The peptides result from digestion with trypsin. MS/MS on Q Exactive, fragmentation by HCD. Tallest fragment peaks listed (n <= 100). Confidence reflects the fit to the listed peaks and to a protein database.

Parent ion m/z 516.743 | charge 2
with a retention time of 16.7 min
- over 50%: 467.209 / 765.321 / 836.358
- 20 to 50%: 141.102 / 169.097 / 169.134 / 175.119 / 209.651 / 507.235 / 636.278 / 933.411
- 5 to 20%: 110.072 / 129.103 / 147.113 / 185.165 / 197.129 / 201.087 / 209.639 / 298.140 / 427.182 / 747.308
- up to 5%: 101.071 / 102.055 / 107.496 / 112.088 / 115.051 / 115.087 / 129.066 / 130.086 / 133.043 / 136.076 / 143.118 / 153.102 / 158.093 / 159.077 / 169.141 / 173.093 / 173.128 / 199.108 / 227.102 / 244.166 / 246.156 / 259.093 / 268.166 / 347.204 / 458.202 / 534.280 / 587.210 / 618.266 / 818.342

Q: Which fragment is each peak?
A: [(175.119, "y1"), (246.156, "y2"), (347.204, "y3"), (507.235, "y4"), (636.278, "y5"), (765.321, "y6"), (836.358, "y7"), (933.411, "y8"), (467.209, "y8²⁺"), (197.129, "b2"), (268.166, "b3"), (158.093, "y1-NH3"), (618.266, "y5-H2O"), (747.308, "y6-H2O"), (818.342, "y7-H2O"), (458.202, "y8-H2O²⁺"), (169.134, "a2"), (141.102, "internal PA-CO"), (169.097, "internal PA"), (173.093, "internal TA"), (201.087, "internal AE"), (259.093, "internal EE"), (298.140, "internal PAE"), (427.182, "internal PAEE"), (587.210, "internal PAEEC(cam)"), (102.055, "Imm-E"), (112.088, "Imm-R-NH3"), (133.043, "Imm-C(cam)")]

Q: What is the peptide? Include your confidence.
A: VPAEEC(cam)TAR
Conf.: very high

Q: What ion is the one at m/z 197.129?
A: Peak m/z 197.129 -> b2: the first 2 residues (VP), charge 1+.

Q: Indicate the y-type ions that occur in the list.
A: y1, y2, y3, y4, y5, y6, y7 and y8.

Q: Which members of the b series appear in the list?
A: b2 and b3.

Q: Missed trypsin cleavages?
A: No.